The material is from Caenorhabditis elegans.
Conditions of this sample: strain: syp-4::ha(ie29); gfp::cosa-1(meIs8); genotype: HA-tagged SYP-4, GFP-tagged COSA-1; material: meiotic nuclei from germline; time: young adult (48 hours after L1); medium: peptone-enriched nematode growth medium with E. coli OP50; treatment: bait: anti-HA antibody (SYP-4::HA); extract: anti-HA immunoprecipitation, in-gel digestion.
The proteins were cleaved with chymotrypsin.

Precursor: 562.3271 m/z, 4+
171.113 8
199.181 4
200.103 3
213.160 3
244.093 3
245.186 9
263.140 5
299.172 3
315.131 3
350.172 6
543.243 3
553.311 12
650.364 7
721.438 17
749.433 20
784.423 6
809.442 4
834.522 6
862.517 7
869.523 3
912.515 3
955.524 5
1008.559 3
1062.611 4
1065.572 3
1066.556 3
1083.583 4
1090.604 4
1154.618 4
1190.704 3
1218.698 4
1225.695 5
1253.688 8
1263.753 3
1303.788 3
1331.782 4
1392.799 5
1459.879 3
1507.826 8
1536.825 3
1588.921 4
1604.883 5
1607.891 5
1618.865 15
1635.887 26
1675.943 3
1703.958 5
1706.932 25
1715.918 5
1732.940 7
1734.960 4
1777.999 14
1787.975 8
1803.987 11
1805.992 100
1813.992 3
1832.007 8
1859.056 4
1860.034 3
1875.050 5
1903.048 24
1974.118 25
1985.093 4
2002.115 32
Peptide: VAQDEKLKNNLPERVAPVIL
Est. probability: 99%
Lower-ranked matches: nothing close
Modifications: none; Chemical formula: C100H172N28O30; Monoisotopic mass: 2245.2794 Da; Bond coverage: 11 of 19; Taxon: Caenorhabditis elegans; Neutral mass: 2245.279 Da; Order not fixed by the main ion series: V1-A2, D4-E5, K6-L7, N9-L11, P12-R14
Fragment assignments: [(245.186, "y2"), (171.113, "b2"), (299.172, "b3"), (543.243, "b5"), (784.423, "b7"), (912.515, "b8"), (1253.688, "b11"), (1635.887, "b14"), (1734.960, "b15"), (1805.992, "b16"), (1903.048, "b17"), (2002.115, "b18"), (1008.559, "b9-H2O"), (1618.865, "b14-NH3"), (809.442, "b14-H2O 2+"), (1787.975, "b16-H2O"), (1985.093, "b18-NH3"), (1225.695, "a11"), (1607.891, "a14"), (1777.999, "a16"), (1875.050, "a17"), (1974.118, "a18"), (749.433, "parent 3+"), (200.103, "int(AQ)"), (213.160, "int(VI)"), (244.093, "int(QD)"), (315.131, "int(AQD)"), (553.311, "int(PERVA)"), (650.364, "int(PERVAP)")]